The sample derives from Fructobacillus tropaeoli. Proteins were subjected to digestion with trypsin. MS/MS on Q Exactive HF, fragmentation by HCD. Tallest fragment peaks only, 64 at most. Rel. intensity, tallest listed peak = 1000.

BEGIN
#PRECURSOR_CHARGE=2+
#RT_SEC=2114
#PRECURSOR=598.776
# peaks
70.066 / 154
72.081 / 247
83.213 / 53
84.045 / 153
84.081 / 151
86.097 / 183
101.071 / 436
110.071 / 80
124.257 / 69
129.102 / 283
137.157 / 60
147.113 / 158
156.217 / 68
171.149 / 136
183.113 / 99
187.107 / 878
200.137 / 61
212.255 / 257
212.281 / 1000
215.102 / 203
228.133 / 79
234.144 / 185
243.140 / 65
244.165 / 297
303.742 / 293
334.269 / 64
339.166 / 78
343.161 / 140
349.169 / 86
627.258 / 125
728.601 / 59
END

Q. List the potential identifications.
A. DVQVQYDDSK
Posterior probability: 99%
Could also be: n/a

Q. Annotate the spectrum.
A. 147.11 = y1 +K; 234.14 = y2 +S; 349.17 = y3 +D; 627.26 = y5 +YD; 215.10 = b2 +DV; 343.16 = b3 +Q; 129.10 = y1-H2O; 187.11 = a2; 72.08 = immonium V; 84.05 = immonium Q-NH3; 84.08 = immonium K-NH3; 101.07 = immonium Q

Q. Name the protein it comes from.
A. YbbR domain (YbbR) (R53137_KAKDMLNK_00505, A0ABM9MRJ6), residues 143 to 152; number of other genes with the same peptide: 1.